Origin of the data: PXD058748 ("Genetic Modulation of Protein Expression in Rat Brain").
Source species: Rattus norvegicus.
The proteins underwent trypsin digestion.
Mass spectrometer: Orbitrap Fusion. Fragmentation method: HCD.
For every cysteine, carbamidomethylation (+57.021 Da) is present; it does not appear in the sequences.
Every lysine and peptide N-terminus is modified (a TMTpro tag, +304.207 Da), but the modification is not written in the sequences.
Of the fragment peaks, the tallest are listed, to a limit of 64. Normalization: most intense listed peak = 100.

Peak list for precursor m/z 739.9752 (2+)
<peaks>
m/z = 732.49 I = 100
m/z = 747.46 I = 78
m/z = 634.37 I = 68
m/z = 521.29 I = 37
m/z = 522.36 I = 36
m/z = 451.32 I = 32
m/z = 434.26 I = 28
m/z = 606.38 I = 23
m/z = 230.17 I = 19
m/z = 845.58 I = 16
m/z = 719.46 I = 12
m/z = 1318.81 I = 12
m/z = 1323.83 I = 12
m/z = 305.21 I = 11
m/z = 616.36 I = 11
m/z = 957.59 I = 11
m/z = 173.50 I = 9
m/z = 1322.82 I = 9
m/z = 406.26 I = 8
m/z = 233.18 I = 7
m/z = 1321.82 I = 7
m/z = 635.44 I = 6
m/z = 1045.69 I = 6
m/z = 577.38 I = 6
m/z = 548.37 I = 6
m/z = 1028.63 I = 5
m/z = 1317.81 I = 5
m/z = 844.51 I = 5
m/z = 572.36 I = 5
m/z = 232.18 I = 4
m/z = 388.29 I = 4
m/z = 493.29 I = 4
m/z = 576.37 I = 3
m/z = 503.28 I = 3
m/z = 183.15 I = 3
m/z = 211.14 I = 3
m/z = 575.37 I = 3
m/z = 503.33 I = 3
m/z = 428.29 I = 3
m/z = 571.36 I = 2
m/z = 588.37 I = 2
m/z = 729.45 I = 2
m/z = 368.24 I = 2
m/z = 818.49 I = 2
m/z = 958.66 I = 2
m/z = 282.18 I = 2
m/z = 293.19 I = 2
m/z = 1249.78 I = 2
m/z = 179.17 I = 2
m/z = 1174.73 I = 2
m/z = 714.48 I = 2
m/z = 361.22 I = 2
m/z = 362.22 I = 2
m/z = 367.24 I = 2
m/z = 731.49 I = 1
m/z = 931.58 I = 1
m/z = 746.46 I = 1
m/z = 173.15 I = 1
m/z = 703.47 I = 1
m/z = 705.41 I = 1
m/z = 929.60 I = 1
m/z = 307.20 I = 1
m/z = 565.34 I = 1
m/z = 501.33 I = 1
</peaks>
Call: ESLLPIAK
Certainty: 99%
Molecular formula: C56[13C]14H121N11[15N]4O18
Matched intensity: 78%
Bonds covered: 7 of 7
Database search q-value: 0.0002
Species: Rattus norvegicus
Precursor neutral mass: 1477.936 Da
Residues the ladder does not order: none
What each peak is: internal-LP-CO 183.15, internal-LP 211.14, internal-PIA 282.18, cleaved tag 305.21, a1 406.26, b1 434.26, y1 451.32, a2 493.29, b2-H2O 503.28, b2 521.29, y2 522.36, a3 606.38, b3-H2O 616.36, b3 634.37, y3 635.44, y4-H2O 714.48, a4 719.46, b4-H2O 729.45, y4 732.49, b4 747.46, b5 844.51, y5 845.58, a6 929.60, b6 957.59, y6 958.66, b7 1028.63, y7 1045.69